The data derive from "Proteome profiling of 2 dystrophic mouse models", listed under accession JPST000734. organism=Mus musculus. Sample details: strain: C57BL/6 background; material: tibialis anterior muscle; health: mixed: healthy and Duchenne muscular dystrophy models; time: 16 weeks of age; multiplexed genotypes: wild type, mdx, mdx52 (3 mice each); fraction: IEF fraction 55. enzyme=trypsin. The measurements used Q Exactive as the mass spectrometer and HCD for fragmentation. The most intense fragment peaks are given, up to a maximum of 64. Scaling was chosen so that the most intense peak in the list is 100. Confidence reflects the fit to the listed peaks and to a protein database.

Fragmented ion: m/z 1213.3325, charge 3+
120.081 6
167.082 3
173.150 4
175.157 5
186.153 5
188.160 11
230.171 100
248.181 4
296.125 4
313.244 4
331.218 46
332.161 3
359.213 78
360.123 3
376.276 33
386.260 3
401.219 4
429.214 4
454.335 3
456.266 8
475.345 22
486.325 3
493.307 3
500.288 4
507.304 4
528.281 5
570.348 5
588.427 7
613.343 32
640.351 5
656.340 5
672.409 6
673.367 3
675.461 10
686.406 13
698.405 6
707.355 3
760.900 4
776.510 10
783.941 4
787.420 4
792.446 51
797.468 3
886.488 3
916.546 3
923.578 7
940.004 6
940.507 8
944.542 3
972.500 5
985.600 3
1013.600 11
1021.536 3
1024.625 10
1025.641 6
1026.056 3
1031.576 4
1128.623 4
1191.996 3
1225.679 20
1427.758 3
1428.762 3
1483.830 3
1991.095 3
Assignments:
y1: 376.276
y2: 475.345
y3: 588.427
y4: 675.461
y5: 776.510
y6: 923.578
y7: 1024.625
b1: 359.213
b2: 456.266
b4: 640.351
b5: 787.420
b6: 886.488
b8^2: 686.406
b10^2: 792.446
b14^2: 1021.536
a1: 331.218
int. PSF: 332.161
int. DPM[+15.9949]: 360.123
int. PPSF: 429.214
int. QK[+229.1629]: 486.325
int. PPSFV: 528.281
int. K[+229.1629]PD: 570.348
int. PPSFVQ: 656.340
int. QK[+229.1629]PD: 698.405
int. PSFVQK[+229.1629]: 916.546
Imm-F: 120.081
whole tag: 230.171
Shortlist:
* [+229.1629]-EPPSFVQK[+229.1629]PDPM[+15.9949]DVLTGSNVTFTSIVK[+229.1629] via the M+1 peak 0.40
* [+229.1629]-EPPSFVQK[+229.1629]PDPM[+15.9949]DVLTGSN[+0.9840]VTFTSIVK[+229.1629] 0.40
* [+229.1629]-EPPSFVQK[+229.1629]PDP[+15.9949]MDVLTGSN[+0.9840]VTFTSIVK[+229.1629] 0.05
Species: Mus musculus | Precursor neutral mass: 3636.976 Da (M+1 peak)